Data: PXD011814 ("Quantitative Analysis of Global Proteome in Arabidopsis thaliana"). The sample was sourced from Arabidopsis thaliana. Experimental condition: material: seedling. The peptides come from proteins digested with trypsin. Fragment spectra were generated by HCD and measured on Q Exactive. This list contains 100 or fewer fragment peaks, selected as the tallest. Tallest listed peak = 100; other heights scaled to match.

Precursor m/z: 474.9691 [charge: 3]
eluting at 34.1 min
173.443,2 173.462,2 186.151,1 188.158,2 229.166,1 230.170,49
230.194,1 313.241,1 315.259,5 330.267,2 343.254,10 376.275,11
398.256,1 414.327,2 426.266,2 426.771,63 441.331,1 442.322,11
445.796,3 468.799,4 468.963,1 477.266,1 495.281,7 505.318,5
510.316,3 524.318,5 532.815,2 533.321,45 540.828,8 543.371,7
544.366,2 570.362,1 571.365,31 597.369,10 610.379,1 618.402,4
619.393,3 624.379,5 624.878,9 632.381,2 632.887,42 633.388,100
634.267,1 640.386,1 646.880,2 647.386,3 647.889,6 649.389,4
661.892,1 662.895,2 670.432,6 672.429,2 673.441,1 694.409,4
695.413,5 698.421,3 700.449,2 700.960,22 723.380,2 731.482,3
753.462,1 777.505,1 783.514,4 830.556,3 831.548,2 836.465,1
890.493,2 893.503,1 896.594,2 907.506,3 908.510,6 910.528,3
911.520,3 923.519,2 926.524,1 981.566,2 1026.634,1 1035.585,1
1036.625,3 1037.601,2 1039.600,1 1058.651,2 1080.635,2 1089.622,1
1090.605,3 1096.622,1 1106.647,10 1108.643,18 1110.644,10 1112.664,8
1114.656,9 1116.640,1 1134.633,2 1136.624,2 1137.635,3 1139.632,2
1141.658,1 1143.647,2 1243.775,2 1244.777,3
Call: (+229.16)-LVEVLLEK(+229.16) + a sodium ion in place of a proton (+21.982 Da) (site open) (90%)
Measured neutral mass: 1421.885 Da
Fragment matches: 230.170 (whole tag), 315.259 (a1), 343.254 (b1), 376.275 (y1), 414.327 (a2), 426.771 (y5 2+), 442.322 (b2), 468.963 (precursor-H2O 3+), 477.266 (internal VLLE(+21.98)), 540.828 (y7 2+), 543.371 (a3), 571.365 (b3), 640.386 (y3), 670.432 (b4), 753.462 (y4), 783.514 (b5), 896.594 (b6), 981.566 (y6), 1080.635 (y7)